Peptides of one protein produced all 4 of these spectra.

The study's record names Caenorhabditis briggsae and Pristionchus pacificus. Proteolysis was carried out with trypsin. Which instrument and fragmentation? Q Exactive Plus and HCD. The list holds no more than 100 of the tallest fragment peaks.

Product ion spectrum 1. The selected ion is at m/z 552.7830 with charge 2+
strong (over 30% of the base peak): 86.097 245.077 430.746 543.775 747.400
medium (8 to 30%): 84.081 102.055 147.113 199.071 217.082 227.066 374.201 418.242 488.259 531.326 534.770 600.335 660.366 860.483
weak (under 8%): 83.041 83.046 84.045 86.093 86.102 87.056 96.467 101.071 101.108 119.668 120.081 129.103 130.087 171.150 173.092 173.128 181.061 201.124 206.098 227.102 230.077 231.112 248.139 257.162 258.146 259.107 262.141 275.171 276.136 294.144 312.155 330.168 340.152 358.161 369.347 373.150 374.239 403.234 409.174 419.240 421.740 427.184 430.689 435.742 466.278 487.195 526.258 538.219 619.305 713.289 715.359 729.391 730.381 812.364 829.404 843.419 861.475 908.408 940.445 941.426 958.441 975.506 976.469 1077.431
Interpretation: EDLSEIRDK
Confidence: 99%
Peak assignments:
m/z 543.775: prec-H2O 2+
m/z 747.400: y6
m/z 86.097: imm(L/I)
m/z 245.077: b2
m/z 430.746: y7 2+
m/z 531.326: y4
m/z 660.366: y5
m/z 147.113: y1
m/z 227.066: b2-H2O
m/z 860.483: y7
m/z 488.259: y8 2+
m/z 374.201: y6 2+
m/z 217.082: a2
m/z 102.055: a1
m/z 418.242: y3
m/z 84.081: imm(K-NH3)
m/z 129.103: y1-H2O
m/z 130.087: y1-NH3
m/z 427.184: b4-H2O
m/z 958.441: b8
m/z 421.740: y7-H2O 2+
m/z 358.161: b3
m/z 201.124: int(LS)
m/z 84.045: imm(E-H2O)
m/z 340.152: b3-H2O
m/z 729.391: y6-H2O
m/z 262.141: y2
m/z 843.419: b7
m/z 940.445: b8-H2O
m/z 975.506: y8
m/z 257.162: y4-H2O 2+
m/z 330.168: a3
m/z 101.108: imm(K)
m/z 941.426: b8-NH3
m/z 173.128: int(LS-CO)
Apparently also in the isolation window: QFNDPEVQK, 2+, precursor 552.77. Ions: y2 275.171, b2 276.136, y3 374.239, y5 600.335, y6 715.359, y7 829.404, y8 976.469

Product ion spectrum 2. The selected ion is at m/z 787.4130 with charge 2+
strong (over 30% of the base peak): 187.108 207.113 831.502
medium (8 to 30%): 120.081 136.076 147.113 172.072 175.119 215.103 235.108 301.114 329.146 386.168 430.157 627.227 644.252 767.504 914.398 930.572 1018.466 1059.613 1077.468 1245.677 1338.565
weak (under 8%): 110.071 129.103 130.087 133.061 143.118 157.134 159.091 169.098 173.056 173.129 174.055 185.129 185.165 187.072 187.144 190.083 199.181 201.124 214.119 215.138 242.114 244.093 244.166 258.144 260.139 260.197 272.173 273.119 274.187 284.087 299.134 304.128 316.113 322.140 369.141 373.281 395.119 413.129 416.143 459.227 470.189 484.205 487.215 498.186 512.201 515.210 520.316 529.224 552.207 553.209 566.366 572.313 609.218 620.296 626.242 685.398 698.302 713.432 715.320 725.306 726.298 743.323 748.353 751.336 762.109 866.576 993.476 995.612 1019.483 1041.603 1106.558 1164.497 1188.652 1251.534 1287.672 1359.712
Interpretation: DVNGEEVPTLM[+15.9949]LIK
Confidence: 99%
Peak assignments:
m/z 831.502: y7
m/z 187.108: a2
m/z 1059.613: y9
m/z 215.103: b2
m/z 767.504: y7-CH4SO
m/z 930.572: y8
m/z 301.114: int(NGE)
m/z 1245.677: y11
m/z 644.252: b6
m/z 430.157: int(NGEE)
m/z 147.113: y1
m/z 172.072: int(NG)
m/z 627.227: b6-NH3
m/z 329.146: b3
m/z 386.168: b4
m/z 129.103: y1-H2O
m/z 515.210: b5
m/z 743.323: b7
m/z 1188.652: y10
m/z 187.144: int(TL-CO)
m/z 866.576: y8-CH4SO
m/z 685.398: int(PTLM[+15.9949]LI)
m/z 130.087: y1-NH3
m/z 498.186: b5-NH3
m/z 572.313: int(PTLM[+15.9949]L)
m/z 995.612: y9-CH4SO
m/z 316.113: int(GEE)
m/z 1359.712: y12
m/z 520.316: y4
m/z 260.197: y2
m/z 487.215: a5
m/z 726.298: b7-NH3
m/z 626.242: b6-H2O
m/z 214.119: int(VN)
m/z 373.281: y3
m/z 187.072: int(GE)
m/z 459.227: int(PTLM[+15.9949])
m/z 1041.603: y9-H2O
m/z 369.141: b4-NH3
m/z 725.306: b7-H2O
m/z 215.138: int(TL)

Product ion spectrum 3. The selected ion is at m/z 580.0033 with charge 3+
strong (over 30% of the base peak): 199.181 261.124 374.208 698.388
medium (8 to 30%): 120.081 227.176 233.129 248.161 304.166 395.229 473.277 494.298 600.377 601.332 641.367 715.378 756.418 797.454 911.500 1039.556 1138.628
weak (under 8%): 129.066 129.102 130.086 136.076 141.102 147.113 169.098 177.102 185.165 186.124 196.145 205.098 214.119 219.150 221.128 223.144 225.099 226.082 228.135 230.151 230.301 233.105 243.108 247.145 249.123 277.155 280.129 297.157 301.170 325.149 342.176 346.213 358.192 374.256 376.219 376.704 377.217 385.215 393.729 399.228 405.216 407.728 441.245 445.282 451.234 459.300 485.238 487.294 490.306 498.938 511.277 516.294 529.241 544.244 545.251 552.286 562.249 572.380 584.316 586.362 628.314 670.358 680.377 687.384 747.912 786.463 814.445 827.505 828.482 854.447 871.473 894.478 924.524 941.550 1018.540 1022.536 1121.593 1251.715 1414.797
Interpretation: LLPYIVQNVGFVFTK
Confidence: 99%
Peak assignments:
m/z 698.388: y6
m/z 199.181: a2
m/z 261.124: int(PY)
m/z 374.208: int(LPY)
m/z 227.176: b2
m/z 715.378: int(PYIVQN)
m/z 233.129: int(PY-CO)
m/z 395.229: y3
m/z 473.277: int(PYIV)
m/z 120.081: imm(F)
m/z 248.161: y2
m/z 494.298: y4
m/z 911.500: y8
m/z 601.332: int(PYIVQ)
m/z 641.367: y5
m/z 1138.628: y10
m/z 797.454: y7
m/z 304.166: int(VGF)
m/z 756.418: y13 2+
m/z 1039.556: y9
m/z 600.377: b5
m/z 147.113: y1
m/z 487.294: b4
m/z 1022.536: y9-NH3
m/z 1251.715: y11
m/z 186.124: int(NV-CO)
m/z 342.176: int(VQN)
m/z 243.108: int(QN)
m/z 136.076: imm(Y)
m/z 228.135: int(VQ)
m/z 129.102: y1-H2O
m/z 205.098: int(GF)
m/z 941.550: b8
m/z 511.277: y9-H2O 2+
m/z 130.086: y1-NH3
m/z 377.217: y3-H2O
m/z 827.505: b7
m/z 230.151: y2-H2O
m/z 247.145: int(FV)
m/z 177.102: int(GF-CO)
m/z 219.150: int(FV-CO)
m/z 249.123: int(FT)
m/z 214.119: int(NV)
m/z 399.228: y7 2+
m/z 277.155: int(YI)
m/z 451.234: int(GFVF)
m/z 459.300: a4
m/z 572.380: a5
m/z 680.377: y6-H2O
m/z 924.524: b8-NH3
m/z 894.478: y8-NH3
m/z 441.245: int(VQNV)
m/z 1121.593: y10-NH3
m/z 221.128: int(FT-CO)

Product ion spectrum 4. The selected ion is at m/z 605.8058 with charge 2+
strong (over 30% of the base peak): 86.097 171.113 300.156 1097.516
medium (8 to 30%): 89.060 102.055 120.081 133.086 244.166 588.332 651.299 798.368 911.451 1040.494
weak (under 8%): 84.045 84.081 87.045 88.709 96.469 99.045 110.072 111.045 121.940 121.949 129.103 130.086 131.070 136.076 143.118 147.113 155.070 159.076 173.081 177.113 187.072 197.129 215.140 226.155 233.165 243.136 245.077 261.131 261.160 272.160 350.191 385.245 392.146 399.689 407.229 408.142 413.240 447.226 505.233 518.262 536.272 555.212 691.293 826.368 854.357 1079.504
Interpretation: IGELFDEYPK
Confidence: 99%
Peak assignments:
m/z 86.097: imm(L/I)
m/z 1097.516: y9
m/z 300.156: b3
m/z 171.113: b2
m/z 798.368: y6
m/z 244.166: y2
m/z 911.451: y7
m/z 651.299: y5
m/z 102.055: imm(E)
m/z 1040.494: y8
m/z 120.081: imm(F)
m/z 407.229: y3
m/z 143.118: a2
m/z 536.272: y4
m/z 187.072: int(GE)
m/z 147.113: y1
m/z 272.160: a3
m/z 129.103: y1-H2O
m/z 215.140: int(EL-CO)
m/z 385.245: a4
m/z 413.240: b4
m/z 226.155: y2-H2O
m/z 243.136: int(EL)
m/z 84.081: imm(K-NH3)
m/z 399.689: y6 2+
m/z 392.146: int(FDE)
m/z 84.045: imm(E-H2O)
m/z 233.165: int(LF-CO)
m/z 136.076: imm(Y)
m/z 261.160: int(LF)
m/z 518.262: y4-H2O
m/z 245.077: int(DE)
m/z 1079.504: y9-H2O
m/z 130.086: y1-NH3
m/z 447.226: y7-H2O 2+
m/z 505.233: int(ELFD)
m/z 408.142: int(DEY)
m/z 159.076: int(GE-CO)
m/z 555.212: int(FDEY)

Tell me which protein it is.
Large ribosomal subunit protein uL10 (WBGene00112025, A0A8R1UDX0, Pristionchus pacificus).

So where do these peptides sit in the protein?
IGELFDEYPK (84-93), LLPYIVQNVGFVFTK (145-159), EDLSEIRDK (160-168), DVNGEEVPTLMLIK (535-548).

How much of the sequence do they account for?
They cover 9% of the protein, 48 of its 556 residues.